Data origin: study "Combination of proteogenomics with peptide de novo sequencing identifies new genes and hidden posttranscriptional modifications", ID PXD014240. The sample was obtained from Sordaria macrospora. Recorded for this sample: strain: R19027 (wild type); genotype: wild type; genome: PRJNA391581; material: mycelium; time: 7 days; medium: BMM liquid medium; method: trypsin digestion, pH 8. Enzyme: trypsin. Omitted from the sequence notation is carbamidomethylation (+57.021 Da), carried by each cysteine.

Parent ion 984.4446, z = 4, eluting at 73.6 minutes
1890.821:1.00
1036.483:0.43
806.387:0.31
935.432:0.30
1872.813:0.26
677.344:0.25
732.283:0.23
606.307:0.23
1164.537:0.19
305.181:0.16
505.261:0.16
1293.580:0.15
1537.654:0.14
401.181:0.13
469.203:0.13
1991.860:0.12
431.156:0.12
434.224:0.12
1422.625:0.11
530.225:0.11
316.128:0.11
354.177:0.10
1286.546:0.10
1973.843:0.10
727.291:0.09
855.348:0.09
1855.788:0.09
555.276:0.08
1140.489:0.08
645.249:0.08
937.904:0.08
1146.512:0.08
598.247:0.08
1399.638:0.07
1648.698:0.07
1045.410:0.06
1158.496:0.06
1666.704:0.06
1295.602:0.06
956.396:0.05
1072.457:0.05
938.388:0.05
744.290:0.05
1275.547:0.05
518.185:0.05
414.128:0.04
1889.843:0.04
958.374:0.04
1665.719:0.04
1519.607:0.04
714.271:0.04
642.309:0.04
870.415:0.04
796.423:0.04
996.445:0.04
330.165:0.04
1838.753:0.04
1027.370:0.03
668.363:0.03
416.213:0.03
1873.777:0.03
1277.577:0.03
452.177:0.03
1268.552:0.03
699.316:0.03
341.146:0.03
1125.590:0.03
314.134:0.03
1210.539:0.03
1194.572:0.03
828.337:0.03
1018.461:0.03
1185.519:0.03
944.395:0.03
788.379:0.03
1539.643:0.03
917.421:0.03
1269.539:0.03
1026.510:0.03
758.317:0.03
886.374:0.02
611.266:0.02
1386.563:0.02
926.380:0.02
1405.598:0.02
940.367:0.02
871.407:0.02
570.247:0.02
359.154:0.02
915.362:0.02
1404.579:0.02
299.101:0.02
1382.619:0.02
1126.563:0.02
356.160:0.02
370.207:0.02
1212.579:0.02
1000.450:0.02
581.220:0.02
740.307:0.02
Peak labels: {"y3": 305.181, "y4": 434.224, "y5": 505.261, "y6": 606.307, "y7": 677.344, "y8": 806.387, "y9": 935.432, "y10": 1036.483, "y11": 1164.537, "y12": 1293.580, "y13": 1422.625, "y14": 1537.654, "y15": 1665.719, "y17": 1890.821, "y18": 1991.860, "y18^2": 996.445, "y23^2": 1268.552, "b3": 401.181, "b4": 530.225, "b5": 645.249, "b6": 732.283, "b8": 958.374, "b9": 1045.410, "b10": 1158.496, "b11": 1286.546, "b12": 1399.638, "y4-H2O": 416.213, "y8-H2O": 788.379, "y9-H2O": 917.421, "y10-H2O": 1018.461, "y11-H2O": 1146.512, "y13-NH3": 1405.598, "y15-NH3": 1648.698, "y17-H2O": 1872.813, "y17-NH3": 1873.777, "y18-H2O": 1973.843, "b6-H2O": 714.271, "b8-H2O": 940.367, "b10-H2O": 1140.489, "b11-NH3": 1269.539, "b12-NH3": 1382.619, "int. SPE": 314.134, "int. WE": 316.128, "int. ESL": 330.165, "int. QTE-H2O": 341.146, "int. PQQ": 354.177, "int. QTE": 359.154, "int. QLQ": 370.207, "int. WED": 431.156, "int. PQQD": 469.203, "int. WEDS": 518.185, "int. PESLQ": 555.276, "int. PQQDE": 598.247, "int. PESLQL": 668.363, "int. PQQDEE": 727.291}
Peptide: DVWEDSPESLQLQTEVSTPQQDEEQTEEATAESAK
Estimated probability: 99%
PTMs: none
Chemical formula: C163H252N42O71
Calculated monoisotopic mass: 3933.7400 Da
Mass error: +2.4 ppm
Share of listed intensity explained: 80%
Bond coverage: 24 of 34
Source protein: Altered inheritance of mitochondria protein 21 (SMACR_03393, A0A8S8ZTY2)
Taxon: Sordaria macrospora